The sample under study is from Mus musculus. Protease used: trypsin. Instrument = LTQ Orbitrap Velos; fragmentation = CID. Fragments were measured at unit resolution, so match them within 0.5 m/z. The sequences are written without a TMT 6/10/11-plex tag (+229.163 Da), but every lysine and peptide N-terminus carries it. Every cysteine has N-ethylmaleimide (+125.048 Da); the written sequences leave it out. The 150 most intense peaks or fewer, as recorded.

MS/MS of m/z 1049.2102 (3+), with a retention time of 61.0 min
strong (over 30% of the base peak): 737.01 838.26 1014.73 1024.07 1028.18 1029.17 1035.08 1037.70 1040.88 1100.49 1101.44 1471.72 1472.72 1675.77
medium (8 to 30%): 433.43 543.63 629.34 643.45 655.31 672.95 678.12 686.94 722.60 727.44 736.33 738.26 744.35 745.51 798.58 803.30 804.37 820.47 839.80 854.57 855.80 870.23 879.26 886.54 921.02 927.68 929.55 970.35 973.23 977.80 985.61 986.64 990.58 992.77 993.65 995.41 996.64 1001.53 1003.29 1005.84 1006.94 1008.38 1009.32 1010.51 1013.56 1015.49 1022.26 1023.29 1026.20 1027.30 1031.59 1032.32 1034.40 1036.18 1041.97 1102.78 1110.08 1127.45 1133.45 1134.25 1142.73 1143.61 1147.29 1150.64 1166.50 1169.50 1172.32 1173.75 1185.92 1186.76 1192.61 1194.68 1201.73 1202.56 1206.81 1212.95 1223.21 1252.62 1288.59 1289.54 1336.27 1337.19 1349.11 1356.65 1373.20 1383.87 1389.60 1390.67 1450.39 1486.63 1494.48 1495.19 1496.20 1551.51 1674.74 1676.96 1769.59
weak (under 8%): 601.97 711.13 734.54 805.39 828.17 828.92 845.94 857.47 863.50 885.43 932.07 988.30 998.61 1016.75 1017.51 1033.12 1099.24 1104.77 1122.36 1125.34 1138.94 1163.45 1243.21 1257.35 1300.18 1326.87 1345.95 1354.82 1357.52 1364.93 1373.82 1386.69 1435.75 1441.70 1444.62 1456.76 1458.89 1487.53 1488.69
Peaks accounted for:
803.30: y8
1100.49: y11
1288.59: y13
1389.60: y14
1674.74: y17
838.26: y17^2
629.34: b3
744.35: b4
857.47: b5
643.45: b8^2
1471.72: b10
736.33: b10^2
929.55: b14^2
973.23: b15^2
1172.32: b19^2
1337.19: b23^2
885.43: y9-17
1014.73: b16-18^2
1201.73: y12 or y23^2
1101.44: y11 iso1
1289.54: y13 iso1
1472.72: b10 iso1
Top hit: RQDDLISCSVPSTTSTPTVTSAAGLQR (confidence 99%)
Modifications: only the fixed ones
Theoretical neutral mass: 3144.5924 Da
Precursor mass error: +5.2 ppm
Intensity explained: 23%
From protein: Protein phosphatase 1 regulatory subunit 12A (Ppp1r12a, Q9DBR7)
Location: 558-584
Organism: Mus musculus
Residues whose order the peaks leave open: R1-D3, I6-C8, S9-V10, P11-T13, P17-V19, T20-A23, G24-R27